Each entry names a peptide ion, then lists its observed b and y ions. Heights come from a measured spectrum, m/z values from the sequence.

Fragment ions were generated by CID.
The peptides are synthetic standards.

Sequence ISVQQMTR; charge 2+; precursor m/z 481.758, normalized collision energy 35
175.119  9 = y1
201.123  22 = b2
276.167  24 = y2
300.192  2 = b3
332.166  7 = y5++
381.700  81 = y6++
407.207  25 = y3
425.216  13 = y7++
428.250  19 = b4
535.266  60 = y4
556.309  11 = b5
663.324  100 = y5
687.349  9 = b6
762.393  83 = y6
788.397  4 = b7
849.425  43 = y7

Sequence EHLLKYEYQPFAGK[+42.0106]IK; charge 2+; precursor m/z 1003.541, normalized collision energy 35
380.193  20 = b3
430.302  4 = y3
487.324  12 = y4
493.277  10 = b4
538.774  2 = b8++
558.361  6 = y5
621.372  6 = b5
693.359  2 = y11++
705.429  4 = y6
757.406  8 = y12++
760.383  4 = b12++
784.435  18 = b6
788.893  2 = b13++
802.482  100 = y7
813.948  7 = y13++
870.490  19 = y14++
873.946  32 = b14++
913.478  36 = b7
930.541  40 = y8
939.020  82 = y15++
1076.541  17 = b8
1093.604  36 = y9
1204.600  53 = b9
1222.647  62 = y10
1301.652  2 = b10
1385.710  95 = y11
1448.721  6 = b11
1513.805  37 = y12
1519.758  11 = b12
1576.779  4 = b13
1626.889  22 = y13
1739.973  3 = y14
1746.885  3 = b14
1859.969  2 = b15

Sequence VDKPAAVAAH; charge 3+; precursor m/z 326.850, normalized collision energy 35
156.077  7 = y1
199.113  16 = y4++
215.103  8 = b2
227.114  7 = y2
234.632  5 = y5++
256.147  7 = b5++
270.150  2 = y6++
291.666  20 = b6++
298.151  41 = y3
318.677  11 = y7++
341.200  7 = b7++
343.198  2 = b3
376.719  2 = b8++
382.724  36 = y8++
397.219  26 = y4
412.237  1 = b9++
440.250  100 = b4
468.257  4 = y5
511.287  4 = b5
582.325  16 = b6
636.346  9 = y7

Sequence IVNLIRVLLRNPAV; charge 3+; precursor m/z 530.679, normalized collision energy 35
213.160  6 = b2
327.203  2 = b3
355.240  5 = b6++
391.748  1 = y7++
400.219  2 = y4
404.774  3 = b7++
440.287  2 = b4
441.282  2 = y8++
461.316  9 = b8++
517.858  3 = b9++
519.333  3 = y9++
556.320  2 = y5
575.875  6 = y10++
595.908  4 = b10++
632.417  4 = y11++
652.930  27 = b11++
669.404  10 = y6
689.438  100 = y12++
709.472  2 = b6
736.975  61 = b13++
738.972  9 = y13++
782.488  2 = y7
808.540  4 = b7
881.557  1 = y8

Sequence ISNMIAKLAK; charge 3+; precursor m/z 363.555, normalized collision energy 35
201.123  3 = b2
444.770  21 = y8++
446.207  1 = b4
488.286  100 = y9++
530.366  2 = y5

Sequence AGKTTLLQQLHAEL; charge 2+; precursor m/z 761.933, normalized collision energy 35
257.161  4 = b3
332.182  2 = y3
358.208  5 = b4
459.256  5 = b5
469.241  15 = y4
532.809  2 = y9++
572.340  15 = b6
582.325  12 = y5
583.332  5 = y10++
596.346  29 = b11++
631.864  31 = b12++
685.424  35 = b7
696.386  100 = b13++
697.904  17 = y12++
710.383  21 = y6
726.414  14 = y13++
813.483  10 = b8
838.442  21 = y7
941.541  9 = b9
951.526  29 = y8
1054.625  15 = b10
1064.610  11 = y9
1165.658  11 = y10
1191.684  9 = b11
1262.722  2 = b12
1266.705  12 = y11